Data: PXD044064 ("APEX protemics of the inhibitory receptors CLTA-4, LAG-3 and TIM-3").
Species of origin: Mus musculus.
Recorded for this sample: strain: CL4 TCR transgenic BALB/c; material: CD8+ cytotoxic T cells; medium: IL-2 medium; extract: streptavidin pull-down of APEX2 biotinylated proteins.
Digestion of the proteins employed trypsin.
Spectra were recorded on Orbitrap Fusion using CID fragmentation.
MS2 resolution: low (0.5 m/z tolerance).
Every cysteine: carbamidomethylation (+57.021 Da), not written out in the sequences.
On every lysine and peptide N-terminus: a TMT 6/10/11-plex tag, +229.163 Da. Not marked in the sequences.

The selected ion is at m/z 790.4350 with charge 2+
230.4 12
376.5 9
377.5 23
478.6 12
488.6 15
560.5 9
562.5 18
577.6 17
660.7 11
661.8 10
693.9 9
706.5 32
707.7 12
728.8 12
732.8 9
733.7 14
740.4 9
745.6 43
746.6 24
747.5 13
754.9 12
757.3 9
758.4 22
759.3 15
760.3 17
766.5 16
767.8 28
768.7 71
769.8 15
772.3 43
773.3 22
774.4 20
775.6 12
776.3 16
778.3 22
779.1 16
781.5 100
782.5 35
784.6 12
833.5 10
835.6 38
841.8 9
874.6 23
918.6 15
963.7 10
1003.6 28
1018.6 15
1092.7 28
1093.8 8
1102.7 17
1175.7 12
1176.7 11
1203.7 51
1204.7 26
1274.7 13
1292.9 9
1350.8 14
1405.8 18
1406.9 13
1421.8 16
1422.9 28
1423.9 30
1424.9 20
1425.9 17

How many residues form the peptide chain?
Residue count: 11.

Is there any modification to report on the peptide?
No.

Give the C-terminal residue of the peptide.
Arginine (R).

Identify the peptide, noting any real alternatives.
FTVEEQETVIR [0.99]

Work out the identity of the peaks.
745.6 is y6; 874.6 is y7 +E; 1003.6 is y8 +E; 1102.7 is y9 +V; 1203.7 is y10 +T; 377.5 is b1 +F; 706.5 is b4 +TVE; 835.6 is b5 +E; 963.7 is b6 +Q; 1092.7 is b7 +E; 1292.9 is b9 +TV; 1405.8 is b10 +I; 1175.7 is b8-H2O; 1274.7 is b9-H2O; 781.5 is p-H2O^2+; 746.6 is y6 13C; 1093.8 is b7 13C; 1176.7 is b8-H2O 13C; 1204.7 is y10 13C; 1406.9 is b10 13C

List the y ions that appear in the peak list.
y6, y7, y8, y9 and y10.

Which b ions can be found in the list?
b1, b4, b5, b6, b7, b9 and b10.

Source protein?
GTPase, IMAP family member 7 (Gimap7, Q8R379), residues 104 to 114.

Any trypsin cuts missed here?
No, none.